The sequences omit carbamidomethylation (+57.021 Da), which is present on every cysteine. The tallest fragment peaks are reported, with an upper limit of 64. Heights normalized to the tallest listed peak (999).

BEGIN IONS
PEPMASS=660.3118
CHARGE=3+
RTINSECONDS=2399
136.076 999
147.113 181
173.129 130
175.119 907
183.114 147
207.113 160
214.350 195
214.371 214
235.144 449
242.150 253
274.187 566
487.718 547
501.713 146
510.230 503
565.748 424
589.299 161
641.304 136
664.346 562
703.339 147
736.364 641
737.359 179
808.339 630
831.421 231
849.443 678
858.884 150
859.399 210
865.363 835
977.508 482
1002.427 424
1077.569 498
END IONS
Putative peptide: RYVCNDGHQLFGEEVR
Reliability: 0.99
Other possibilities: none close
Elemental formula: C84H127N27O27S | Calculated monoisotopic mass: 1977.9115 Da | Intensity explained: 61% | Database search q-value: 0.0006 | Neutral mass: 1977.914 Da | Stretches of unproven order: R1-D6, G12-E14
Peak labels: 175.119 (y_1 +R), 274.187 (y_2 +V), 589.299 (y_5 +GEE), 736.364 (y_6 +F), 849.443 (y_7 +L), 977.508 (y_8 +Q), 808.339 (b_6), 865.363 (b_7 +G), 1002.427 (b_8 +H), 501.713 (b_8^2), 565.748 (b_9^2 +Q), 242.150 (int(QL)), 136.076 (Y immonium)

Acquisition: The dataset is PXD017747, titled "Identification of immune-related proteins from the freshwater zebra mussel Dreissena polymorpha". Derived from Dreissena polymorpha. Cleavage enzyme: trypsin. The data come from Q Exactive HF.